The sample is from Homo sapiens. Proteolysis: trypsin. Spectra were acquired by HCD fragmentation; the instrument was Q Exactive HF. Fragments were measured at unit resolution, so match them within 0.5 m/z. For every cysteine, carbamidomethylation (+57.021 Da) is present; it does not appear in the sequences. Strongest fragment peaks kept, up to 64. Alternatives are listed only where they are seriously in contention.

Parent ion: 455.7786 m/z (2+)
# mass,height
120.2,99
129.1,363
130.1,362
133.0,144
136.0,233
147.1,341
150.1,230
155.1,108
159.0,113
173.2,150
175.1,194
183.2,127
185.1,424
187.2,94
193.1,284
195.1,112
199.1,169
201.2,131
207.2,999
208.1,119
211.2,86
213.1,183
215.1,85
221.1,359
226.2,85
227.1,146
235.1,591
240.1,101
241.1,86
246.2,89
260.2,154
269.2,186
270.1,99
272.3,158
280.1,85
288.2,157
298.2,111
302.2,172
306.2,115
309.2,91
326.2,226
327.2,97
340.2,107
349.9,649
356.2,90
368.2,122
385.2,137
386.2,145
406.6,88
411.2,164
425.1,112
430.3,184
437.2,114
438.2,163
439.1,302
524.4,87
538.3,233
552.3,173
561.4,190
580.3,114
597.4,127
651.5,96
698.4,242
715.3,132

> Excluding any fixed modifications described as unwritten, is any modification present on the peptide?
No modification to report.

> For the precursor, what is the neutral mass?
909.543 Da, found by subtracting 1.00728 from the m/z and multiplying the difference by 2.

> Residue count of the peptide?
8 amino acid residues.

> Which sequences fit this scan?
{"LVHMGLLK": "99%"}

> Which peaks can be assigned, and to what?
129.1: y1-H2O, 147.1: y1, 185.1: a2, 195.1: b2-H2O, 213.1: b2, 260.2: y2, 349.9: y6(2+), 430.3: y4, 538.3: b5, 561.4: y5, 651.5: b6, 698.4: y6

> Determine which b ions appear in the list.
b2, b5 and b6.